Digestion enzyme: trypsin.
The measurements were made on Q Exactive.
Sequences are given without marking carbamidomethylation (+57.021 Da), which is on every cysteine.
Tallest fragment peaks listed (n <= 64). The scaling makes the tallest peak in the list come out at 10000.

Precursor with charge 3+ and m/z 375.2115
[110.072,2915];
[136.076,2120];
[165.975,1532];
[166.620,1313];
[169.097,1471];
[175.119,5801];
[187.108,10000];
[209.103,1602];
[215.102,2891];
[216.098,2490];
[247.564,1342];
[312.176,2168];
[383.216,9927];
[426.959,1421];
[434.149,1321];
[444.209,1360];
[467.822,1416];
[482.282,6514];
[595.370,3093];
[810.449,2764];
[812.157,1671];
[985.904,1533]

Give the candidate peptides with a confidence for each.
VDVTNLVAHR (99%)

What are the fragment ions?
y1 175.119; y2 312.176; y3 383.216; y4 482.282; y5 595.370; y7 810.449; b2 215.102; a2 187.108; int. AH 209.103; int. TN 216.098; immonium H 110.072

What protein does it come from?
Dihydrolipoamide acetyltransferase component of pyruvate dehydrogenase complex (BKP66_02165, A0AAP7TCG6), residues 244 to 253 (not unique: other genes encoding it, 1).